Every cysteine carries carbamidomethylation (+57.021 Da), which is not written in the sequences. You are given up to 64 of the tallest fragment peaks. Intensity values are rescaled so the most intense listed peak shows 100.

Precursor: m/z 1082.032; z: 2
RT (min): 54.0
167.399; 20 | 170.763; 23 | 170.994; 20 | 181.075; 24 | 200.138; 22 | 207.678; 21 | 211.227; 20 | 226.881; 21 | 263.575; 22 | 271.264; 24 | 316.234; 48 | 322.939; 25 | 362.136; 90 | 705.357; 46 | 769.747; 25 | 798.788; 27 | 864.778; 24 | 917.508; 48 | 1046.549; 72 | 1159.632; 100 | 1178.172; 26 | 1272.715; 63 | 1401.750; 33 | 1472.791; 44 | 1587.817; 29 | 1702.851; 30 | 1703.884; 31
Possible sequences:
#1 VDM(+15.99)VDDAELLELVEMEIR(+28.03), fairly high
Calculated monoisotopic mass: 2162.0487 Da
Protein: Elongation factor Tu (tuf, A5FIJ9)
Neutral mass: 2162.049 Da
Peak annotations: 316.23: y2, 705.36: y5, 917.51: y7, 1046.55: y8, 1159.63: y9, 1272.72: y10, 1401.75: y11, 1472.79: y12, 1587.82: y13, 1702.85: y14, 362.14: b3

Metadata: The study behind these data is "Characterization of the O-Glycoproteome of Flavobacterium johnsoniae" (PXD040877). Sample origin: Flavobacterium johnsoniae UW101. Protein digestion was performed with trypsin. These spectra were measured on Orbitrap Fusion Lumos.